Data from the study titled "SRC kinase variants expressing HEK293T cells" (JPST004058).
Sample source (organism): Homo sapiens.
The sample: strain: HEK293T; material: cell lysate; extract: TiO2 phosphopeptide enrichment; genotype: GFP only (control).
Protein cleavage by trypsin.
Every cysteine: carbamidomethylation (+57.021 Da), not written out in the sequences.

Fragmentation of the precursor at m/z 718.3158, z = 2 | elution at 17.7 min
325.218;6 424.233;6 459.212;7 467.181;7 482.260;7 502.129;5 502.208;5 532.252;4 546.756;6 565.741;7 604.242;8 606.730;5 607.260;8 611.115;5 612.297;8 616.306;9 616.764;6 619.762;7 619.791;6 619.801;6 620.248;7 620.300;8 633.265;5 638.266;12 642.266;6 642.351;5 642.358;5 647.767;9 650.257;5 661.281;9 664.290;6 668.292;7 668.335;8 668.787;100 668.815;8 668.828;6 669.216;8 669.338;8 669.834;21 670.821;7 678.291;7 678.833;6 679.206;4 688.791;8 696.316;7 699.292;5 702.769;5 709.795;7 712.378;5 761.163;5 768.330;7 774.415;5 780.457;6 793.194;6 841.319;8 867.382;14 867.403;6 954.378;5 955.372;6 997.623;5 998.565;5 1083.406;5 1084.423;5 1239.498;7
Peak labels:
ion	m/z
y5	638.266
y8	954.378
y9	1083.406
y11	1239.498
y11 2+	620.248
y12 2+	668.787
b5	482.260
y12-H3PO4 2+	619.791
b9-H3PO4	867.382
prec-NH3 2+	709.795
ID: VPGVENSDS[Phospho]PAQR
How sure: confident
Elemental formula: C55H91N18O25P
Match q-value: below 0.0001
Protein's organism: Homo sapiens
Observed mass: 1434.617 Da